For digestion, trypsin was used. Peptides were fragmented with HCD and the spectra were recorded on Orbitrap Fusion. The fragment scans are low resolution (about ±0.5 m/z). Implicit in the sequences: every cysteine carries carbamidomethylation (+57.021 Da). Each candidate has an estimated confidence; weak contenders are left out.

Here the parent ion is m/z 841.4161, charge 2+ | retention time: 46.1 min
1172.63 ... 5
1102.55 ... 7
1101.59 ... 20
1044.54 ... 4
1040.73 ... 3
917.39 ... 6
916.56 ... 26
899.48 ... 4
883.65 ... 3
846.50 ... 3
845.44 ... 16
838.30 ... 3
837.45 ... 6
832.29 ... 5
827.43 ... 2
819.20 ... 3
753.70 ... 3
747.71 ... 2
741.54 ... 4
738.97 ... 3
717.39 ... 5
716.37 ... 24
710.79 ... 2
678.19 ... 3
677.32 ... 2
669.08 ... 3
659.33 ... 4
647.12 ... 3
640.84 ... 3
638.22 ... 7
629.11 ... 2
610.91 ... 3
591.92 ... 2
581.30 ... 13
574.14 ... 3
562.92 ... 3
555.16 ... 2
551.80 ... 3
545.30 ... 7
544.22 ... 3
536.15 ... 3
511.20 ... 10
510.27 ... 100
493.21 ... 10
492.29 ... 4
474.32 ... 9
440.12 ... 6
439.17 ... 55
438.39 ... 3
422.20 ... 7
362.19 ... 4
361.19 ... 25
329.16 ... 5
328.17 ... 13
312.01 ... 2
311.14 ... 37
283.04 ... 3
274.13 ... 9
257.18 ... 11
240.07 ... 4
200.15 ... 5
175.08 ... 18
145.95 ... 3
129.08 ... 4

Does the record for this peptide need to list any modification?
Yes. To report: cyclisation to pyroglutamate on the N-terminus.

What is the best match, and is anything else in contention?
(pyro)-QAQQAAGQAEGNALSVR
Probability correct: 99%
Other contenders: none

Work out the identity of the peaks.
y(1) 175.08, y(2) 274.13, y(3) 361.19, y(4) 474.32, y(5) 545.30, y(6) 659.33, y(7) 716.37, y(8) 845.44, y(9) 916.56, y(10) 1044.54, y(11) 1101.59, y(12) 1172.63, b(3) 311.14, b(4) 439.17, b(5) 510.27, b(6) 581.30, b(7) 638.22, b(9) 837.45, y(2)-17 257.18, y(8)-18 827.43, y(9)-17 899.48, b(4)-17 422.20, b(5)-18 492.29, b(5)-17 493.21, y(3) iso1 362.19, b(4) iso1 440.12, b(5) iso1 511.20, y(7) iso1 717.39, b(9) iso1 838.30, y(8) iso1 846.50, y(9) iso1 917.39, y(11) iso1 1102.55

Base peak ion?
m/z: 510.27 | Ion: b(5) | Description: the first 5 residues (QAQQA), charge 1+

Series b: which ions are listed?
b3, b4, b5, b6, b7 and b9.